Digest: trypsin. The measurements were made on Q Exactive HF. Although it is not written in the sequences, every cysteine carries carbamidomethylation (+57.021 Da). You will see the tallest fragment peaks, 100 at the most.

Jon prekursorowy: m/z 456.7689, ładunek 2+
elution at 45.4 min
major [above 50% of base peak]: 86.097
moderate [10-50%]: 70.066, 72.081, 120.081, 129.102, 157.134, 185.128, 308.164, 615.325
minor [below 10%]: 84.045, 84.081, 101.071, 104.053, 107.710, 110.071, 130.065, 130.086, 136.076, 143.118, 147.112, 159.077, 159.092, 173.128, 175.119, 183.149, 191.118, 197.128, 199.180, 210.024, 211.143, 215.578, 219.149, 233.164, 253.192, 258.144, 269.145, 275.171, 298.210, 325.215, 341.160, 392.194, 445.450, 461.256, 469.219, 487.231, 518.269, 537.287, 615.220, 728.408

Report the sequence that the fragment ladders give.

A neutral mass of 911.523 Da follows from the precursor at m/z 456.7689 with charge 2+.

y ladder (C-terminus first), start = water + proton (19.018):
y1 147.112: +128.094 = K
y2 275.171: +128.059 = Q
y3 461.256: +186.085 = W
y4 518.269: +57.013 = G
y5 615.325: +97.056 = P
y6 728.408: +113.083 = L/I
From the final y ion to the full peptide (MH+): 184.12 = maybe A + L/I; order not shown

We read the b series from the N-terminus, starting from a proton (1.007):
b2 185.128: +184.121 = maybe A + L/I; order not shown
b3 298.210: +113.082 = L/I

Sequence with mass gaps: <gap 184.121>LPGWQK. Mass does not tell L from I, so L stands for either.

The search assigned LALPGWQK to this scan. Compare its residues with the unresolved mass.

Gap 184.121 -> LA (184.121)
Calculated mass 911.523 Da; observed 911.523 Da.

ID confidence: 0.99
Annotated peaks: 147.112 y1 | 275.171 y2 | 461.256 y3 | 518.269 y4 | 615.325 y5 | 308.164 y5 2+ | 728.408 y6 | 185.128 b2 | 298.210 b3 | 129.102 y1-H2O | 130.086 y1-NH3 | 258.144 y2-NH3 | 157.134 a2 | 183.149 int LP-CO | 211.143 int LP | 341.160 int PGW | 469.219 int PGWQ | 70.066 imm. P | 84.045 imm. Q-NH3 | 84.081 imm. K-NH3 | 86.097 imm. L/I | 101.071 imm. Q | 159.092 imm. W